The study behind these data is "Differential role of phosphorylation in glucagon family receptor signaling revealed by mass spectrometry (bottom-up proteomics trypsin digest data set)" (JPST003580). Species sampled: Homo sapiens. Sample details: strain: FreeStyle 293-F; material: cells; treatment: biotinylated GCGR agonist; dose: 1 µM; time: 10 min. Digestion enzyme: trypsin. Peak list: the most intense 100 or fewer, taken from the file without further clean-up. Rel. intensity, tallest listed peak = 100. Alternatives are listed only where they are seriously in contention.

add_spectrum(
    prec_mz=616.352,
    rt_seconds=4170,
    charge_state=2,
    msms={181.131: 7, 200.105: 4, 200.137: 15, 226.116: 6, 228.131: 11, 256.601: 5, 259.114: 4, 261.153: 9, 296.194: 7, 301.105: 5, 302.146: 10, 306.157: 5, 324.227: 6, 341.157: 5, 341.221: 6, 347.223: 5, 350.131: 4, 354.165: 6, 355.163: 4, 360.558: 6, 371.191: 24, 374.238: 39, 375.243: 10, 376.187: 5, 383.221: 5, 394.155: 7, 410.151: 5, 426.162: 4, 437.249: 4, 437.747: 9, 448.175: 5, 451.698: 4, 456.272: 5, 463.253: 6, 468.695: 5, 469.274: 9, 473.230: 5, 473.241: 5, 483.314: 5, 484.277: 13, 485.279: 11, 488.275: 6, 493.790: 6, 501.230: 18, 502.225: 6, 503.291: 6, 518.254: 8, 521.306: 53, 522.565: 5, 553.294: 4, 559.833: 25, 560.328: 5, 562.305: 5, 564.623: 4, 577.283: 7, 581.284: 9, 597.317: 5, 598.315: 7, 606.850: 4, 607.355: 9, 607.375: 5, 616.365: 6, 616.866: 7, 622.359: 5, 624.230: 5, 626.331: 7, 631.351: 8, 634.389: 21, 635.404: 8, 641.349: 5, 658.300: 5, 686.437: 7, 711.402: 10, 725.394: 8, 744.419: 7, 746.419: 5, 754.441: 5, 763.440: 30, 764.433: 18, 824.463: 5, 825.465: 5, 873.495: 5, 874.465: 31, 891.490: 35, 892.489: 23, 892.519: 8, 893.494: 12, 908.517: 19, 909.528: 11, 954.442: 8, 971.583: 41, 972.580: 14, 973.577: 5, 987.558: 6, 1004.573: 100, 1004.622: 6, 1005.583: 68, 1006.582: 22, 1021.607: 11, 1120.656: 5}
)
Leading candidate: (cam)-GILQELFLNK
Confidence in the match: 70%
Neutral mass: 1230.689 Da
Labelled peaks:
200.137 → a(2)
228.131 → b(2)
261.153 → y(2)
341.221 → b(3)
371.191 → LQE internal
374.238 → y(3)
375.243 → y(3) 13C
437.249 → y(7)-H2O(2+)
469.274 → b(4)
484.277 → ILQE internal
493.790 → y(8)-H2O(2+)
521.306 → y(4)
581.284 → b(5)-NH3
598.315 → b(5)
607.355 → prec-H2O(2+)
634.389 → y(5)
711.402 → b(6)
763.440 → y(6)
874.465 → y(7)-NH3
891.490 → y(7)
892.489 → y(7) 13C
893.494 → y(7) 13C2
987.558 → y(8)-NH3
1004.573 → y(8)
1005.583 → y(8) 13C
1006.582 → y(8) 13C2